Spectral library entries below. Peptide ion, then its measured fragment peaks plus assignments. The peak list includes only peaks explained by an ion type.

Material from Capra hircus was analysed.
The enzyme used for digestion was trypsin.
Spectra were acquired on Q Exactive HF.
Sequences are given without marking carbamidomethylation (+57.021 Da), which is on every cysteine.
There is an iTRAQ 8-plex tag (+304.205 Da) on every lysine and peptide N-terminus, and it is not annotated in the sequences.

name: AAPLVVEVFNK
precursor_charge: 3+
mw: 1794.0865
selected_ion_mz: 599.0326
mass: [102.06, 199.14, 201.12, 229.12, 305.21, 376.24, 447.28, 451.31, 565.36, 629.42, 657.42, 712.43, 728.49, 756.49, 855.55, 984.60]
I: [14, 9, 16, 20, 17, 38, 78, 51, 28, 12, 100, 24, 13, 86, 17, 15]
ion: ["imm E", "internal VV", "internal VE-CO", "internal VE", "whole tag", "b1", "b2", "y1", "y2", "a4", "b4", "y3", "a5", "b5", "b6", "b7"]
Posterior probability: 99%

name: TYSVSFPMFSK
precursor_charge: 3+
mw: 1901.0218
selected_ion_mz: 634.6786
mass: [136.08, 201.11, 229.10, 305.21, 406.26, 451.32, 538.35, 541.33, 551.31, 569.32, 628.36, 638.34, 656.35, 685.41, 727.42, 737.41, 755.42, 816.45, 824.44, 842.46, 913.52, 971.51, 989.53]
I: [26, 87, 54, 21, 48, 49, 90, 14, 24, 61, 16, 52, 82, 78, 13, 19, 37, 36, 100, 46, 30, 27, 14]
ion: ["imm Y", "internal PM-CO", "internal PM", "whole tag", "b1", "y1", "y2", "a2", "b2-H2O", "b2", "a3", "b3-H2O", "b3", "y3", "a4", "b4-H2O", "b4", "y4", "b5-H2O", "b5", "y5", "b6-H2O", "b6"]
Posterior probability: 99%

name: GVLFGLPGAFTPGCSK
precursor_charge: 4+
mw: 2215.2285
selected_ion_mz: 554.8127
mass: [127.09, 133.04, 155.08, 226.12, 362.23, 373.19, 426.73, 433.30, 451.31, 461.30, 538.34, 546.39, 574.38, 721.45, 755.40, 778.48, 852.45, 891.56]
I: [14, 33, 81, 75, 51, 12, 24, 34, 45, 100, 42, 14, 96, 24, 18, 90, 30, 21]
ion: ["internal PG-CO", "imm C(cam)", "internal PG", "internal PGA", "b1", "internal PGAF", "y5^2", "a2", "y1", "b2", "y2", "a3", "b3", "b4", "y4", "b5", "y5", "b6"]
Posterior probability: 99%